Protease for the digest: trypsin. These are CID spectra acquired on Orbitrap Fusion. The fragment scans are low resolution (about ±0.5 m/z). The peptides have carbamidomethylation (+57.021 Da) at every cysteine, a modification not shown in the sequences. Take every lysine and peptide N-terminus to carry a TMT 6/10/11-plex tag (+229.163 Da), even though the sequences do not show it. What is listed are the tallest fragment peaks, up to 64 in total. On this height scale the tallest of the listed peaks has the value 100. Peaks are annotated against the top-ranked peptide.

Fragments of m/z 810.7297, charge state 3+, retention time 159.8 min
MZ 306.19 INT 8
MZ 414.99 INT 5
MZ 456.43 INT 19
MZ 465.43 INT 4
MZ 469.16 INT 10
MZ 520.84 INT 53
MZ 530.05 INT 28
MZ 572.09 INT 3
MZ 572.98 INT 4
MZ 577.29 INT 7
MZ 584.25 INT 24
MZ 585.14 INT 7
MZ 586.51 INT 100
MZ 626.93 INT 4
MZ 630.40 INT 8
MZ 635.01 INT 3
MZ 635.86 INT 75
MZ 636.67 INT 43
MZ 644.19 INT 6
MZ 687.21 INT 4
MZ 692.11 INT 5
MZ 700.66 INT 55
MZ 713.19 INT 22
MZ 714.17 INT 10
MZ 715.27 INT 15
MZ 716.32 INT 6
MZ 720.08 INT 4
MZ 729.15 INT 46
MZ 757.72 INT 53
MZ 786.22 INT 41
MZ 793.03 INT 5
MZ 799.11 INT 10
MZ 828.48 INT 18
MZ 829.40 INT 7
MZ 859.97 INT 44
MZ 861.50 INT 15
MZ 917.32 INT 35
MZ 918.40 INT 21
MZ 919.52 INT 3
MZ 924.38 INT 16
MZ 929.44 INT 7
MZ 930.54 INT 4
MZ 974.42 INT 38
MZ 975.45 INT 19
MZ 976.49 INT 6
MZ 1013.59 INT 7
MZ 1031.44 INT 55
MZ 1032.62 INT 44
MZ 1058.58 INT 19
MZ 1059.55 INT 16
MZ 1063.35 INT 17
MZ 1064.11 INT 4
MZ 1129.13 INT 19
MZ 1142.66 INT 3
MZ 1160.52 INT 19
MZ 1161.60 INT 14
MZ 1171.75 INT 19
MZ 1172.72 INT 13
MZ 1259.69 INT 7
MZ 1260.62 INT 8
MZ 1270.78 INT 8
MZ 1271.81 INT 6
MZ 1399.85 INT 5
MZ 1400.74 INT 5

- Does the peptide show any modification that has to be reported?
  No modifications to list.

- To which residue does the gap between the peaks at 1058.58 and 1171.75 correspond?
  The gap is 113.17, which matches leucine or isoleucine (L/I), residue mass 113.08.

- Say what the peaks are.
  y2 306.19, y3 469.16, b8^2 530.05, y4 584.25, y4 isotope 585.14, b9^2 586.51, b10-H2O^2 626.93, y11^2 630.40, b10^2 635.86, b11^2 700.66, y5 713.19, y5 isotope 714.17, b5 715.27, b5 isotope 716.32, b12-H2O^2 720.08, b12^2 729.15, b13^2 757.72, b14^2 786.22, y14-H2O^2 793.03, b6 828.48, b6 isotope 829.40, y7 917.32, y7 isotope 918.40, b16^2 924.38, y8 974.42, y8 isotope 975.45, y9 1031.44, y9 isotope 1032.62, b8 1058.58, b8 isotope 1059.55, b18^2 1063.35, y10 1160.52, y10 isotope 1161.60, b9 1171.75, b9 isotope 1172.72, y11 1259.69, b10 1270.78, b10 isotope 1271.81, b11 1399.85

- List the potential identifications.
  EVDAALTEIVEGGGFEDYMR
Conf.: near certain

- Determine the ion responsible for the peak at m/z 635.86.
  What appears at m/z 635.86 is b10^2, namely the first 10 residues (EVDAALTEIV), charge 2+.

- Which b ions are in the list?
  b5, b6, b8, b9, b10, b11, b12, b13, b14, b16 and b18.